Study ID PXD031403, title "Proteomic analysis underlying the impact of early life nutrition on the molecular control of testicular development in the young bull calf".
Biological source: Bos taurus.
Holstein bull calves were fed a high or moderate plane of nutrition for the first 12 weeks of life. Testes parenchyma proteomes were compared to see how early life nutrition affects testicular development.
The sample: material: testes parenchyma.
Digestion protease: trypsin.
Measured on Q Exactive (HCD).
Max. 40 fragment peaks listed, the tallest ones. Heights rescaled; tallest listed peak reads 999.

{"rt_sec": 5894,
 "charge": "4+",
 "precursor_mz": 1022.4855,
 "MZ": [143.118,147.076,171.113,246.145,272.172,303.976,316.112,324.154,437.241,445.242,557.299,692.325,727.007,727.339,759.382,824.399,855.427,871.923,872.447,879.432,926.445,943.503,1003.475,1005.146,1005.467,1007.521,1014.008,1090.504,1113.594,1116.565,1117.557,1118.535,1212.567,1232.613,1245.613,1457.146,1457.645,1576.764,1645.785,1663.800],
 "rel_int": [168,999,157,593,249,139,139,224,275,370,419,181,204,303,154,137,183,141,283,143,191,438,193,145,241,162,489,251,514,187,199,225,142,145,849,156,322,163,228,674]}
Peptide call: ADEAFEALRIEPFSSPPELPDVMKPQDSGSSANEQAVQ
Match probability: 90%
Close rivals: none in contention
Mods: none | Elemental formula: C176H272N46O64S | Monoisotopic mass: 4085.9164 Da | Bond coverage: 10 of 37 | Measured neutral mass: 4085.913 Da | Residues whose order the peaks leave open: A1-E3, A4-A7, L8-R9, P12-S14, P16-E34, Q35-A36
Peaks accounted for:
internal AV-CO 143.118
y1 147.076
internal AV 171.113
y2 246.145
b3 316.112
internal PPE 324.154
internal PPEL 437.241
y4 445.242
b16-H2O++ 871.923
b9 1003.475
b10 1116.565
y31+++ 1118.535
y23++ 1212.567
b11 1245.613
b14 1576.764
b15-H2O 1645.785
b15 1663.800